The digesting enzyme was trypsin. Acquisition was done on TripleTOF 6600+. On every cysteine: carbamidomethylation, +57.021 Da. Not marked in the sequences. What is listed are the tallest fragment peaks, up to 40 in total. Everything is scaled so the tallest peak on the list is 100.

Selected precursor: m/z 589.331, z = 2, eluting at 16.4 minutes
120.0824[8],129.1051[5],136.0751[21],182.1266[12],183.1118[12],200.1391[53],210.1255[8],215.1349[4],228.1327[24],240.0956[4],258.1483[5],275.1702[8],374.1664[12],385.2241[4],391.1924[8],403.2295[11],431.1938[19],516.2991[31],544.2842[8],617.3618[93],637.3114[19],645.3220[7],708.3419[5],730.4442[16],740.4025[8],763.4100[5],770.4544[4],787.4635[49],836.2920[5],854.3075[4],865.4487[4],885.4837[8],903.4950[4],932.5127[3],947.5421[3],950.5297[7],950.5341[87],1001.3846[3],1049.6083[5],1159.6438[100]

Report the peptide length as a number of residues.
Its length is 10 residues.

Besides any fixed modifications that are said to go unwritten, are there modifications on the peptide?
The answer is no.

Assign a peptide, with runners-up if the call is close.
#1 QVYGITLQQK: 0.99

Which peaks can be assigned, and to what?
imm Y = 136.08; a2 = 200.14; b2-H2O = 210.13; b2 = 228.13; y2-NH3 = 258.15; y2 = 275.17; b3-NH3 = 374.17; b3 = 391.19; y3 = 403.23; b4-NH3 = 431.19; y9-H2O 2+ = 516.30; b5-NH3 = 544.28; y5 = 617.36; b6-NH3 = 645.32; y6 = 730.44; y7 = 787.46; b8-H2O = 885.48; b8 = 903.50; y8-H2O = 932.51; y8 = 950.53; y9 = 1049.61

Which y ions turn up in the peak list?
y2, y3, y5, y6, y7, y8 and y9.

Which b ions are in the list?
b2, b3 and b8.

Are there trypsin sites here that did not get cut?
No, none.

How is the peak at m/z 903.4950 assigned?
For m/z 903.4950, the assignment is b8: the first 8 residues (QVYGITLQ), charge 1+.